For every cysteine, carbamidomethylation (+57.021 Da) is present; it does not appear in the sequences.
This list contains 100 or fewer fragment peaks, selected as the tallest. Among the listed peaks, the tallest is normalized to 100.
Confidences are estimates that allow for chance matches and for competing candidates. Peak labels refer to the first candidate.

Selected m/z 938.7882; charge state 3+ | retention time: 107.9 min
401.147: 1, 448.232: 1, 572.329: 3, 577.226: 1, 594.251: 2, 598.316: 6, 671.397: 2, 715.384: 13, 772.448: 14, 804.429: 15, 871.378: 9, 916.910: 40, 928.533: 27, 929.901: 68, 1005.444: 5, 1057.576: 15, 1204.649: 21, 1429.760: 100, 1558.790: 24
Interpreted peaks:
| m/z | ion |
|---|---|
| 572.329 | y4 |
| 671.397 | y5 +V |
| 772.448 | y6 +T |
| 928.533 | y8 +GV |
| 1057.576 | y9 +E |
| 1204.649 | y10 +F |
| 1429.760 | y13 +PGA |
| 715.384 | y13^2 |
| 1558.790 | y14 +E |
| 401.147 | b4-18 |
Suggested sequence: EMSANPLDNNGIEPGAFEGVTVFHIR
Confidence: 0.90
Alternative assignments: n/a
Mods: none
Calculated monoisotopic mass: 2813.3443 Da
Share of listed intensity explained: 60%
Cleavages seen: 8 of 25
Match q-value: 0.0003
Protein match: Asporin (ASPN, Q9BXN1)
Position in protein: 201-226
Measured neutral mass: 2813.343 Da
Residues whose order the peaks leave open: E1-I12, P14-A16, G19-V20, F23-R26

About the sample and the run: Species: Homo sapiens. Conditions of this sample: clinical group: ovarian cancer metastasis; extract: ECM enrichment, urea solubilization, trypsin digest. Digestion was done with trypsin. Spectrometer: Q Exactive.